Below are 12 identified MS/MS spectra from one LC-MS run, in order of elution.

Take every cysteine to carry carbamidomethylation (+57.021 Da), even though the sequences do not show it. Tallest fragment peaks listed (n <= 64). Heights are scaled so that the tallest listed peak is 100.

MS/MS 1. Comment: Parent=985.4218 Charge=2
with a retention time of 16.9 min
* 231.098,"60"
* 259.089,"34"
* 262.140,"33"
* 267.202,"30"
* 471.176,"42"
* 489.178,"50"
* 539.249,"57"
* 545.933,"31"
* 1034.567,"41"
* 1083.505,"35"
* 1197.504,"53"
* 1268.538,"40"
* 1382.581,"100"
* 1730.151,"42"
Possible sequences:
1. EETEVNADSAEQQNYDK [probable, 90%]
Mods: none; Precursor mass error: +5.4 ppm; Bond coverage: 7 of 16; Observed mass: 1968.829 Da
Fragment annotation: 231.098 = a2, 259.089 = b2, 262.140 = y2, 471.176 = b4-H2O, 489.178 = b4, 539.249 = y4, 1197.504 = y10, 1268.538 = y11, 1382.581 = y12

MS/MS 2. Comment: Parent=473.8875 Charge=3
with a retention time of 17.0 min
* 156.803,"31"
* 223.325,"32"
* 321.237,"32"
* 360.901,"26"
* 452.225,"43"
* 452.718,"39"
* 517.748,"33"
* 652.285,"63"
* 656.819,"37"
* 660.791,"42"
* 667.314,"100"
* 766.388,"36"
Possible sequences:
1. VNDGMHVTYNNR [probable, 90%]
Mods: none; Precursor mass error: +3.2 ppm; Bond coverage: 5 of 11; Observed mass: 1418.641 Da
Fragment annotation: 452.225 = y7++, 517.748 = y8++, 652.285 = y11-NH3++, 660.791 = y11++, 667.314 = y5, 766.388 = y6

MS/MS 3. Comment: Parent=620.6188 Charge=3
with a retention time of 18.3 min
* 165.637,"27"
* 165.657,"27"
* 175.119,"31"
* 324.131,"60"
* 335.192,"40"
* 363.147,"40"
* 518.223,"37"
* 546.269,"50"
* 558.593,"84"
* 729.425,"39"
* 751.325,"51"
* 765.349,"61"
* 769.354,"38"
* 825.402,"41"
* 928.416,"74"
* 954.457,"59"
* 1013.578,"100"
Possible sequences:
1. DAHMNSLHENYNVSTK [probable, 90%]
Mods: none; Precursor mass error: +4.2 ppm; Bond coverage: 6 of 15; Observed mass: 1858.835 Da
Fragment annotation: 324.131 = b3, 335.192 = y3, 518.223 = b9++, 546.269 = y9++, 558.593 = y14+++, 751.325 = b7-H2O, 825.402 = y7, 954.457 = y8

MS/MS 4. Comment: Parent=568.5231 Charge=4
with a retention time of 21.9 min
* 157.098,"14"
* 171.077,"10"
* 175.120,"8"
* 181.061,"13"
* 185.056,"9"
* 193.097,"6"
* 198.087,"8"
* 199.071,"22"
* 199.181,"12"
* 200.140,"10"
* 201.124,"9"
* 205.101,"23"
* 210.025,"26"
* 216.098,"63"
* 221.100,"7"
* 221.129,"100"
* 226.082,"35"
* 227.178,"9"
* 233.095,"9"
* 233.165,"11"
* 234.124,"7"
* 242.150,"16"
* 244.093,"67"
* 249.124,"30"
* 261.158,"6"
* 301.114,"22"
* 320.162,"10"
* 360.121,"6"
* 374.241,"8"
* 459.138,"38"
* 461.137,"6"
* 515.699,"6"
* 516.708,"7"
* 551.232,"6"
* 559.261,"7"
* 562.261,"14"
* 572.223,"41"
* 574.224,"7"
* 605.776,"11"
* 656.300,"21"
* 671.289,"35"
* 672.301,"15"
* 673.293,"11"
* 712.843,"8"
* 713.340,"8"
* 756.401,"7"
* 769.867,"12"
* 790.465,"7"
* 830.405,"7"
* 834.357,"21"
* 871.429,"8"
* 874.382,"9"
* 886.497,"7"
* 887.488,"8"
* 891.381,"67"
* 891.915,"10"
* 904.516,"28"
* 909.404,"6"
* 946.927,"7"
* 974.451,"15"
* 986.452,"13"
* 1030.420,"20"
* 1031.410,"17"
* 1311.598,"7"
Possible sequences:
1. TFLQNENITSHDDGTSHNLK [confident, 99%]
Mods: none; Precursor mass error: +3.1 ppm; Bond coverage: 10 of 19; Observed mass: 2270.063 Da
Fragment annotation: 221.129 = a2, 249.124 = b2, 374.241 = y3, 562.261 = y10++, 605.776 = y11++, 656.300 = y12++, 712.843 = y13++, 713.340 = y13++ isotope, 756.401 = y7, 769.867 = y14++, 871.429 = y8, 946.927 = y17-NH3++, 986.452 = y9, 1311.598 = y12

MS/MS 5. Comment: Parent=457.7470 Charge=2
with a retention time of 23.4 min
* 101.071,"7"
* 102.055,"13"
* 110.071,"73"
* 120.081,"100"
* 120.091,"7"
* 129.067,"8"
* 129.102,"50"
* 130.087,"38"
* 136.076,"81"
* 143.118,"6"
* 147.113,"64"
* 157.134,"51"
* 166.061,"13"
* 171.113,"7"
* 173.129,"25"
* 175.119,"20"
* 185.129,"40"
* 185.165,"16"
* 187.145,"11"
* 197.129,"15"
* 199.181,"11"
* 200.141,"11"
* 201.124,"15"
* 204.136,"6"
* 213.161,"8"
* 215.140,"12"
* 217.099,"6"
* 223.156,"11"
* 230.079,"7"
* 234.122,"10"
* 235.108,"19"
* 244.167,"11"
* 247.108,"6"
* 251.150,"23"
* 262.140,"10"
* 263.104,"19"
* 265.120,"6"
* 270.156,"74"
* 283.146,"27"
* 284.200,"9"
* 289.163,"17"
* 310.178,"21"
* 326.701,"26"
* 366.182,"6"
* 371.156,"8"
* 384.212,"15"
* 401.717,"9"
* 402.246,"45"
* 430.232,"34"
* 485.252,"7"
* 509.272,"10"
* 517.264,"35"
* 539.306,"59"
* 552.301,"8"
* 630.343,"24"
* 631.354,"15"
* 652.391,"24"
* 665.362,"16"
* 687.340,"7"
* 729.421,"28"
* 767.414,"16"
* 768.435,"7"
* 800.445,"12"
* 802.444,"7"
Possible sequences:
1. FDIHINR [confident, 99%]
Mods: none; Precursor mass error: +2.7 ppm; Bond coverage: 6 of 6; Observed mass: 913.479 Da
Fragment annotation: 110.071 = Imm-H, 120.081 = Imm-F, 175.119 = y1, 235.108 = a2, 263.104 = b2, 270.156 = y4++, 289.163 = y2, 326.701 = y5++, 384.212 = y6++, 402.246 = y3, 539.306 = y4, 652.391 = y5, 767.414 = y6

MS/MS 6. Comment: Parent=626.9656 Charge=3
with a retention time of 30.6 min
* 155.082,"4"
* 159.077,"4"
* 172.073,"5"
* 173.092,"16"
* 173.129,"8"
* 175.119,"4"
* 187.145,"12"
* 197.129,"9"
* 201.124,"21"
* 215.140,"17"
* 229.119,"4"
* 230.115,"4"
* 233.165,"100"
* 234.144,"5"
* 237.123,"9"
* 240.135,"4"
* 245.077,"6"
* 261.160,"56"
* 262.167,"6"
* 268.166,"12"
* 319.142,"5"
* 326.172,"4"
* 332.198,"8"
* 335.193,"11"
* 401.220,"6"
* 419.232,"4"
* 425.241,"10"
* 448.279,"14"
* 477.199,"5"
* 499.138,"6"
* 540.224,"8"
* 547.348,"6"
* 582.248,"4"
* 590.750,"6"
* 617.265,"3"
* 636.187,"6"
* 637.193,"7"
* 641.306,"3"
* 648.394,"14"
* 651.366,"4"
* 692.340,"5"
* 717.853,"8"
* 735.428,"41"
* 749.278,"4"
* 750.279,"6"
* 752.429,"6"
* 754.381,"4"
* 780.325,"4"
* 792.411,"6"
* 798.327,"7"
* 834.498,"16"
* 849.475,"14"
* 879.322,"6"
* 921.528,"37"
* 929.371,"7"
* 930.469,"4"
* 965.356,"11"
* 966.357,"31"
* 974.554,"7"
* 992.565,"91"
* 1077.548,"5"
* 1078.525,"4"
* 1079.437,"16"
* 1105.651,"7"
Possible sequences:
1. DLESHSEMTPTYDLLK [probable, 90%]
Mods: none; Precursor mass error: +1.7 ppm; Bond coverage: 7 of 15; Observed mass: 1877.875 Da
Fragment annotation: 187.145 = y3++, 201.124 = a2, 229.119 = b2, 425.241 = y7++, 582.248 = b5, 717.853 = y12++, 780.325 = b7-H2O, 798.327 = b7, 849.475 = y7, 929.371 = b8
Likely also present: FLASVSTVLTSK (2+), giving 234.144 = y2, 261.160 = b2, 332.198 = b3, 335.193 = y3, 419.232 = b4, 448.279 = y4, 547.348 = y5, 648.394 = y6, 735.428 = y7, 834.498 = y8, 921.528 = y9, 992.565 = y10, 1105.651 = y11

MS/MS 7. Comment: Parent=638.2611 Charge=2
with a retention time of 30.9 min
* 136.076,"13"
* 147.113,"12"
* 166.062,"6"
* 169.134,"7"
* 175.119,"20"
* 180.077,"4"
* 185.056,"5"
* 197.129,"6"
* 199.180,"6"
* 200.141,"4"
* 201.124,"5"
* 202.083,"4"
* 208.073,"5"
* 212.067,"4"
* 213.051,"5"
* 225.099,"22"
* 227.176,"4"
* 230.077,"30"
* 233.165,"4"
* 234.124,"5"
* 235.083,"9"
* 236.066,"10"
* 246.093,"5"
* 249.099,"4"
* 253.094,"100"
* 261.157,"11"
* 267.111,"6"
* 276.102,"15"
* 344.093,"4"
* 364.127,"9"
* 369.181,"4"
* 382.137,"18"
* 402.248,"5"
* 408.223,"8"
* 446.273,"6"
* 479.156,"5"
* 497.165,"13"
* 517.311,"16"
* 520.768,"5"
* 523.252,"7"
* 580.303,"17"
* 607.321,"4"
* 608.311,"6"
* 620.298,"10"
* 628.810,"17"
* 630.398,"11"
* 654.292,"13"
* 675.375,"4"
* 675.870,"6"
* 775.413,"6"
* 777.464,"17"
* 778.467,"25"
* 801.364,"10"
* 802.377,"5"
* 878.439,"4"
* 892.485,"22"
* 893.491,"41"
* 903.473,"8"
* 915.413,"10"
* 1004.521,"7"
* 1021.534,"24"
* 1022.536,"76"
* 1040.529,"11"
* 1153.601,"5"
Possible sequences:
1. DNMNFMDFNK [probable, 90%]
Mods: none; Precursor mass error: +1.3 ppm; Bond coverage: 8 of 9; Observed mass: 1274.508 Da
Fragment annotation: 147.113 = y1, 202.083 = a2, 212.067 = b2-H2O, 213.051 = b2-NH3, 230.077 = b2, 261.157 = y2, 344.093 = b3-NH3, 408.223 = y3, 523.252 = y4, 654.292 = y5, 801.364 = y6, 915.413 = y7

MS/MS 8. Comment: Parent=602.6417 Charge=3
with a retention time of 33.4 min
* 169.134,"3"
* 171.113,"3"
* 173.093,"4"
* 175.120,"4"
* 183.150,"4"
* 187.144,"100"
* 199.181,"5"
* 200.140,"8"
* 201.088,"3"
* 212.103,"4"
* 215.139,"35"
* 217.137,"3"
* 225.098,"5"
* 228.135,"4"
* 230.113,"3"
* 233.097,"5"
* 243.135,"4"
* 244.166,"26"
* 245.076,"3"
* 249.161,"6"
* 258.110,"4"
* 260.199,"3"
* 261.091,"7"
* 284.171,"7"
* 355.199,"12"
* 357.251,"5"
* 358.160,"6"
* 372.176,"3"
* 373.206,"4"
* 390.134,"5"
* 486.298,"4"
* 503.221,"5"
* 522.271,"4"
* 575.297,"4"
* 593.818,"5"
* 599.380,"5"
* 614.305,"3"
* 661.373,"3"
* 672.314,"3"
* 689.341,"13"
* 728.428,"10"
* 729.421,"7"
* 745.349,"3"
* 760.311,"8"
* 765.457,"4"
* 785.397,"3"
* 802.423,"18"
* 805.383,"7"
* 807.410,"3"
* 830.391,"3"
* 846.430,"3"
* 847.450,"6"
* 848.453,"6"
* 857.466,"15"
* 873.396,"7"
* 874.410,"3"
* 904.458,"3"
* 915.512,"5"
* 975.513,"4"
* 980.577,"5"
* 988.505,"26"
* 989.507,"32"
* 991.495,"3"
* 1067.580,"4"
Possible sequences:
1. QEYIEDLIINYQHK [confident, 99%]
Mods: none; Precursor mass error: +2.1 ppm; Bond coverage: 6 of 13; Observed mass: 1804.903 Da
Fragment annotation: 230.113 = a2, 258.110 = b2, 284.171 = y2, 575.297 = y4, 672.314 = y5-NH3, 689.341 = y5, 760.311 = b6-H2O, 785.397 = y6-NH3, 802.423 = y6, 873.396 = b7-H2O, 915.512 = y7

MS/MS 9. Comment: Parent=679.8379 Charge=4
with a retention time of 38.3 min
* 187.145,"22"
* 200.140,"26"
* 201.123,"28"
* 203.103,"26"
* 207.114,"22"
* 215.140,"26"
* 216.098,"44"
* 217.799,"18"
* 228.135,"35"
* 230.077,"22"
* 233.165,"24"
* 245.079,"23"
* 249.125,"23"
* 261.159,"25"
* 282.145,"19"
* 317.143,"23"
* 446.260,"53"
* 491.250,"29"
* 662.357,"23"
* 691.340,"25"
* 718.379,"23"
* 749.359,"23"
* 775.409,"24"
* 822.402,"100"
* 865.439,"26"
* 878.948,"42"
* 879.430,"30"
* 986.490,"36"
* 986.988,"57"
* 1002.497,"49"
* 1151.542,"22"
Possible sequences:
1. TTNVESISQIFDEHLHFNITQDK [probable, 90%]
Mods: none; Precursor mass error: +3.1 ppm; Bond coverage: 10 of 22; Observed mass: 2715.322 Da
Fragment annotation: 203.103 = b2, 317.143 = b3, 491.250 = y4, 691.340 = y11++, 718.379 = y6, 822.402 = y13++, 865.439 = y7, 878.948 = y14++, 986.490 = y16++, 986.988 = y16++ isotope, 1002.497 = y8

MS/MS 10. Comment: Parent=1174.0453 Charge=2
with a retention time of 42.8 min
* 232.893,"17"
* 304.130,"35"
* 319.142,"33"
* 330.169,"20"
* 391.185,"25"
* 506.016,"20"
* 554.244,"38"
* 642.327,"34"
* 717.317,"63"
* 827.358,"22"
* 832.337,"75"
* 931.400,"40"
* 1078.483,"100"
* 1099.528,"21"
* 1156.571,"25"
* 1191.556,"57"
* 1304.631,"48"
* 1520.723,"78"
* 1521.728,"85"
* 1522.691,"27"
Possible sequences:
1. FSSYDNISELIFVDYYDEK [confident, 99%]
Mods: none; Precursor mass error: +7.7 ppm; Bond coverage: 9 of 18; Observed mass: 2346.076 Da
Fragment annotation: 304.130 = b3-H2O, 330.169 = ISE internal, 391.185 = y3, 554.244 = y4, 717.317 = y5, 827.358 = b7, 832.337 = y6, 931.400 = y7, 1078.483 = y8, 1191.556 = y9, 1304.631 = y10, 1520.723 = y12, 1521.728 = y12 isotope

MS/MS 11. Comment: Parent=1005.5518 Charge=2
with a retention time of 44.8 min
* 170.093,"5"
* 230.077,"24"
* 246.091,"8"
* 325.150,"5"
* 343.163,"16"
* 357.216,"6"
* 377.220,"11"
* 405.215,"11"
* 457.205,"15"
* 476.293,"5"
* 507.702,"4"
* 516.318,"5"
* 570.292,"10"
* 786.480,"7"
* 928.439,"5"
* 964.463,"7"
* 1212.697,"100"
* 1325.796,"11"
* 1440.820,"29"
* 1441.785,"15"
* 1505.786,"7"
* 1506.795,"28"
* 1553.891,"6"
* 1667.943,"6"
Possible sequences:
1. DNLNIDIPSLELSIANIR [probable, 90%]
Mods: none; Precursor mass error: +4.8 ppm; Bond coverage: 7 of 17; Observed mass: 2009.089 Da
Fragment annotation: 230.077 = b2, 325.150 = b3-H2O, 343.163 = b3, 457.205 = b4, 570.292 = b5, 786.480 = y7, 964.463 = b9-H2O, 1212.697 = y11, 1325.796 = y12, 1440.820 = y13, 1553.891 = y14, 1667.943 = y15

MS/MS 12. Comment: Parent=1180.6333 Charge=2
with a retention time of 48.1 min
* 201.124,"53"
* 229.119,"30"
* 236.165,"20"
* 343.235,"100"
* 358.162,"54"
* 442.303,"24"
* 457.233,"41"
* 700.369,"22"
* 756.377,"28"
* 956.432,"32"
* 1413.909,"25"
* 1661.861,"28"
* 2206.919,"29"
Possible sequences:
1. DIEVLEGMSLFAELSGNLVPVK [probable, 90%]
Mods: none; Precursor mass error: +7.4 ppm; Bond coverage: 6 of 21; Observed mass: 2359.252 Da
Fragment annotation: 201.124 = a2, 229.119 = b2, 343.235 = y3, 358.162 = b3, 442.303 = y4, 457.233 = b4, 756.377 = b7

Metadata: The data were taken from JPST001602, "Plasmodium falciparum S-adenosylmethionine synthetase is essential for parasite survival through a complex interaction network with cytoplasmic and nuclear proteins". The peptides come from proteins digested with trypsin. The spectra were recorded with HCD fragmentation.